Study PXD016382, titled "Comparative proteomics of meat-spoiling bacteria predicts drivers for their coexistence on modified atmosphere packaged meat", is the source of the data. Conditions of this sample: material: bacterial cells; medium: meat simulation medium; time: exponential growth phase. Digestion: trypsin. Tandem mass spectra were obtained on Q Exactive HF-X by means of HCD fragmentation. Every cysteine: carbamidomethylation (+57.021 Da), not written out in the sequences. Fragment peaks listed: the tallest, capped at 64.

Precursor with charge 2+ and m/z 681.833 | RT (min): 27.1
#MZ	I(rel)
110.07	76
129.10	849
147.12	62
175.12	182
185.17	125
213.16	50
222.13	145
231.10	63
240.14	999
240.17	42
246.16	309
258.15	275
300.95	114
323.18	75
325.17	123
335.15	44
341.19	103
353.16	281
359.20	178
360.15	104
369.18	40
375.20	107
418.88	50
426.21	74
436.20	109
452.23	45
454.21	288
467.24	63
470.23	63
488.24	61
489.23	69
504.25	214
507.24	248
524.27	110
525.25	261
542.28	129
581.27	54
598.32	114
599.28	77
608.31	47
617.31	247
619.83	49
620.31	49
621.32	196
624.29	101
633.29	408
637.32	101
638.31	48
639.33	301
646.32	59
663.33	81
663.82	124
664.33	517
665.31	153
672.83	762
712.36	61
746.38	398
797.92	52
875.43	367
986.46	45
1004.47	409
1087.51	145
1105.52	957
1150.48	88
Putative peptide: EKTEEIEEEAR - 0.99
Theoretical neutral mass: 1361.6311 Da; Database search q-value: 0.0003; Protein match: Global transcriptional regulator CodY (codY, A0A1D2KW56); Residues the ladder does not order: none
Matched peaks: [(175.12, "y1"), (246.16, "y2"), (375.20, "y3"), (504.25, "y4"), (633.29, "y5"), (746.38, "y6"), (875.43, "y7"), (1004.47, "y8"), (1105.52, "y9"), (617.31, "y10^2+"), (258.15, "b2"), (359.20, "b3"), (488.24, "b4"), (986.46, "y8-H2O"), (1087.51, "y9-H2O"), (608.31, "y10-H2O^2+"), (240.14, "b2-H2O"), (341.19, "b3-H2O"), (470.23, "b4-H2O"), (599.28, "b5-H2O"), (712.36, "b6-H2O"), (672.83, "p-H2O^2+"), (231.10, "int TE"), (360.15, "int TEE")]